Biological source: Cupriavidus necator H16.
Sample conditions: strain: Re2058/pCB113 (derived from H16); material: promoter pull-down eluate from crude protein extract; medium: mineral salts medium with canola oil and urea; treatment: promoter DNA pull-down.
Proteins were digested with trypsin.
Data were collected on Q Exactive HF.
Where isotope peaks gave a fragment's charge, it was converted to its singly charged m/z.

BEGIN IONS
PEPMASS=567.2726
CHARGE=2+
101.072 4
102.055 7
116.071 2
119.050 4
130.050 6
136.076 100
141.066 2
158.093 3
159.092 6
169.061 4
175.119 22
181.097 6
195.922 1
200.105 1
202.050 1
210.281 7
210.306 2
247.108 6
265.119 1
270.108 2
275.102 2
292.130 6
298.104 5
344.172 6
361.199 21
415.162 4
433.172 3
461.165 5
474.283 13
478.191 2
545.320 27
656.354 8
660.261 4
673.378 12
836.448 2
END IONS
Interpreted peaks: 175.12 y1, 361.20 y2, 474.28 y3, 545.32 y4, 673.38 y5, 836.45 y6, 169.06 b2, 298.10 b3, 461.17 b4, 660.26 b6, 158.09 y1-17, 344.17 y2-17, 656.35 y5-17, 141.07 a2, 270.11 a3, 433.17 a4, 200.11 int(QA), 292.13 int(YQ), 478.19 int(GEYQ), 101.07 Q immonium, 102.06 E immonium, 136.08 Y immonium, 159.09 W immonium
Plausible peptides:
1. [-17.0265]-QGEYQALWR (0.99)
Formula: C52H72N14O15; Calculated monoisotopic mass: 1132.5302 Da; Mass error: +0.4 ppm; Explained intensity: 86%; Cleavages seen: 7 of 8; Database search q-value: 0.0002; Protein match: Beta protein (H16_A0011, Q0KFQ8); Taxon: Cupriavidus necator; Stretches of unproven order: Q1-G2